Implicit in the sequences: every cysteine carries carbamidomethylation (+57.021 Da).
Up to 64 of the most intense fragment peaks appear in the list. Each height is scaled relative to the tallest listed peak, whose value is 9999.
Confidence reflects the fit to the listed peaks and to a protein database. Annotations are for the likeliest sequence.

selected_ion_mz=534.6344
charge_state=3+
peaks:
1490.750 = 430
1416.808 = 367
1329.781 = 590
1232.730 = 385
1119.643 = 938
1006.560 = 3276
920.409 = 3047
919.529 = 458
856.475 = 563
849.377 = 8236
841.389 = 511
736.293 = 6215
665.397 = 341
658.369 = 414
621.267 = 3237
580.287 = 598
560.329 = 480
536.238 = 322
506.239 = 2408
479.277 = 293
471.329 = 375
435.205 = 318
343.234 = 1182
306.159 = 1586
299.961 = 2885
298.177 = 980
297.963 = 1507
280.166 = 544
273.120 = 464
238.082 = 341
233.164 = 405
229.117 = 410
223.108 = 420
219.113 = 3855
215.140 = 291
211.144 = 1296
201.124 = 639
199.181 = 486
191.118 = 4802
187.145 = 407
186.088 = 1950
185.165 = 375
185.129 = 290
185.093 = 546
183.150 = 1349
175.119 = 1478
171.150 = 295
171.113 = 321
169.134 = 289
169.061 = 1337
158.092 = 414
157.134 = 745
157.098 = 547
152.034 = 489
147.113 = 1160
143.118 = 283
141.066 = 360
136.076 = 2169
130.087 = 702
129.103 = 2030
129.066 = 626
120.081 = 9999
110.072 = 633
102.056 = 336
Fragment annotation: 129.10 = y1-H2O; 130.09 = y1-NH3; 136.08 = imm(Y); 147.11 = y1; 158.09 = a2; 169.06 = b2-NH3; 186.09 = b2; 273.12 = b3; 343.23 = y3; 471.33 = y4; 560.33 = y10 2+; 665.40 = y12 2+; 919.53 = y8; 1006.56 = y9; 1119.64 = y10; 1232.73 = y11; 1329.78 = y12; 1416.81 = y13
Rank 1: GQSPLISGDLYKPVK
Assignment confidence: secure, 99%
Other candidates: none found
PTMs: none
Elemental formula: C73H120N18O22
Theoretical neutral mass: 1600.8825 Da
Share of listed intensity explained: 22%
Protein match: Nuclear movement protein, putative (Tb06.4M18.380, Q584U3)
Species: Trypanosoma brucei
Observed mass: 1600.881 Da

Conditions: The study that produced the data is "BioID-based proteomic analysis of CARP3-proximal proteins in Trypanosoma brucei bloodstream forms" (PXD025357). The biological material was derived from Trypanosoma brucei. Digestion protease: trypsin. These spectra were measured on Q Exactive. Processing: isotope clusters collapsed and converted to charge 1; other peaks left as measured.